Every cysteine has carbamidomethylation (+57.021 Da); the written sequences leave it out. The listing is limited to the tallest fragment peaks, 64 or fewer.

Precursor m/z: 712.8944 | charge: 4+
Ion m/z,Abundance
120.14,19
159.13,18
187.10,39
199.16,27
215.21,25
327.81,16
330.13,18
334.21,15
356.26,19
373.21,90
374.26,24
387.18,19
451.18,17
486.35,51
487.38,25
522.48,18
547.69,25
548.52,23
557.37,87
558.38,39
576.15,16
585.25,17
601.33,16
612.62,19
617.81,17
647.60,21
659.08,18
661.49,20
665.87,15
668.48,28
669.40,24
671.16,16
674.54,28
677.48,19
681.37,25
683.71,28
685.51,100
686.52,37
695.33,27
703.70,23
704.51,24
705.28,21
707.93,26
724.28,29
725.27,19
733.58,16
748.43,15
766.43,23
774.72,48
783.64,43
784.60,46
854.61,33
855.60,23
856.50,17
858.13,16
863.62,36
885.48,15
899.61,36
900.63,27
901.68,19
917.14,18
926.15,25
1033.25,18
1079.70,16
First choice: LLTQELRPQQGTVTLDGVDVQAIPTR
Confidence: high, 99%
Calculated mass: 2847.5454 Da
Precursor mass error: +1.1 ppm
Matched intensity: 47%
Bond coverage: 11 of 25
Protein match: ABC transporter transmembrane region domain-containing protein (TGME49_209190, A0A125YYJ9)
Location: 556-581
Taxon: Toxoplasma gondii
Observed mass: 2847.548 Da
Residues the ladder does not order: L1-R7, P8-Q9, Q10-T12, V13-T14, L15-G17, P24-R26
Explained peaks: 356.26 is y3-NH3 | 373.21 is y3 | 374.26 is y3 iso1 | 486.35 is y4 | 557.37 is y5 | 558.38 is y5 iso1 | 668.48 is y6-NH3 | 683.71 is b12++ | 685.51 is y6 | 686.52 is y6 iso1 | 774.72 is b14-H2O++ | 783.64 is b14++ | 784.60 is y7 | 854.61 is b7 | 855.60 is b7 iso1 | 885.48 is y17++ | 899.61 is y8 | 917.14 is b17-H2O++ | 926.15 is b17++ | 1033.25 is b19++ | 1079.70 is b9

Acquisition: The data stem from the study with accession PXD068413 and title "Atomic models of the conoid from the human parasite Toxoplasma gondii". This one is from Toxoplasma gondii. The proteins were cleaved with trypsin. Spectra from Orbitrap Eclipse. MS2 resolution: low (0.5 m/z tolerance).